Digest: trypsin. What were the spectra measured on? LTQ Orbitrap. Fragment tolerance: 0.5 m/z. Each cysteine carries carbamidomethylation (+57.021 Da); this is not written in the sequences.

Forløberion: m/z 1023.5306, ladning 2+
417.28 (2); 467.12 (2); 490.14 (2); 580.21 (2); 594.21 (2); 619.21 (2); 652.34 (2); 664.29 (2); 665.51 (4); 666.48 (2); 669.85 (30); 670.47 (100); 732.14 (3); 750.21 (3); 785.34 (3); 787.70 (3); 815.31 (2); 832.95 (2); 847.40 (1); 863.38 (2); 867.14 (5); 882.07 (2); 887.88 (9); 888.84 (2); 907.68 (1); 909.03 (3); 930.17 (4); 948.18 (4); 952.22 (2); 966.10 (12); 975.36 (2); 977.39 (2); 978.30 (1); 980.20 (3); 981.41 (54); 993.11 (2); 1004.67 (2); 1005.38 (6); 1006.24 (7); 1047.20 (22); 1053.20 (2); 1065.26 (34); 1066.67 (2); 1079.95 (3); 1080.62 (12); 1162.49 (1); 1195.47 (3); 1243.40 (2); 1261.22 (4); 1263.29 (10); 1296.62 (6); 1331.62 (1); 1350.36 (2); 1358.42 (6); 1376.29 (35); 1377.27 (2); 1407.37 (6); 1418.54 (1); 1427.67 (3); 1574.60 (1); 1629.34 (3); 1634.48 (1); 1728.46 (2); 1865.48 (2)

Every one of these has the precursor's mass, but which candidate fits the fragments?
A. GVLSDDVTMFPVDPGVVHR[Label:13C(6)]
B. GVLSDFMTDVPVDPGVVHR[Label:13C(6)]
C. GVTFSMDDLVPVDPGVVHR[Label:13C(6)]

Option B: GVLSDFMTDVPVDPGVVHR[Label:13C(6)]. b and y ions matched in the spectrum: 14 for A, 21 for B and 13 for C.

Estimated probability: 99%
Matched peaks:
y3 417.28
y6 670.47
b7-H2O 732.14
b7 750.21
y7 785.34
y14(2+) 787.70
b9-H2O 948.18
b9 966.10
y9 981.41
b10-H2O 1047.20
b10 1065.26
y10 1080.62
y11 1195.47
y12 1296.62
b13-H2O 1358.42
b13 1376.29
b13 13C 1377.27
y13 1427.67